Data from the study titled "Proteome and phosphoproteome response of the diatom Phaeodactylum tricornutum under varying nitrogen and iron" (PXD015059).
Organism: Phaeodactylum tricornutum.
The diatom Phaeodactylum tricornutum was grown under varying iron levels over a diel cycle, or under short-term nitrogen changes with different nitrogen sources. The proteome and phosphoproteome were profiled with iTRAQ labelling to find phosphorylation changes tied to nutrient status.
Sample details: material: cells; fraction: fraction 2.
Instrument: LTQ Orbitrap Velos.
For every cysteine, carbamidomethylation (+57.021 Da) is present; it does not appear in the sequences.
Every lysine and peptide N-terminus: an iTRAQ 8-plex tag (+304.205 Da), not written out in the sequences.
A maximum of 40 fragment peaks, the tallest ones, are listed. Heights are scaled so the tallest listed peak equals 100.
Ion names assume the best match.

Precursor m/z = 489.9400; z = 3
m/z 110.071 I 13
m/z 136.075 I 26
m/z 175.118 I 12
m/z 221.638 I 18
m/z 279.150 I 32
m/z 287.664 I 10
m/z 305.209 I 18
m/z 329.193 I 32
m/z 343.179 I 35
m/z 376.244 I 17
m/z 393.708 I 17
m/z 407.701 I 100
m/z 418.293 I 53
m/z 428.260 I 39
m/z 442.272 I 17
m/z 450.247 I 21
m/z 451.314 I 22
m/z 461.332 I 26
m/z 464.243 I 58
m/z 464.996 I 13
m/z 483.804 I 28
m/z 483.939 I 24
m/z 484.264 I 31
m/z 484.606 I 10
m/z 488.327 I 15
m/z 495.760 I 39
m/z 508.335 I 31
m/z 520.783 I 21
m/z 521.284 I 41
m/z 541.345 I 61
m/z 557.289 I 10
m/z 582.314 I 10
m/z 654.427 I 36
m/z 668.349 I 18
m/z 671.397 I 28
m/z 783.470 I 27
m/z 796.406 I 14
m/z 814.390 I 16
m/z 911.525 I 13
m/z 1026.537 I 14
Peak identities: 175.118 y1+ +R; 329.193 y3+ +GP; 428.260 y4+ +V; 541.345 y5+ +L; 654.427 y6+ +I; 783.470 y7+ +E; 911.525 y8+ +Q; 1026.537 y9+ +D; 442.272 b1+ +H; 221.638 b1++; 557.289 b2+ +D; 279.150 b2++; 343.179 b3++ +Q; 814.390 b4+ +E; 407.701 b4++; 464.243 b5++ +I; 520.783 b6++ +L; 483.939 precursor-H2O+++; 484.264 precursor-NH3+++; 110.071 H immonium; 305.209 cleaved tag; 484.606 precursor-NH3+++ isotope
Sequence: HDQEILVGPR (confidence 90%)
Modifications: only the fixed ones | Formula: C57[13C]7H106N19[15N]O19 | Monoisotopic mass: 1466.8148 Da | Precursor error: -11.3 ppm | Order not fixed by the main ion series: G8-P9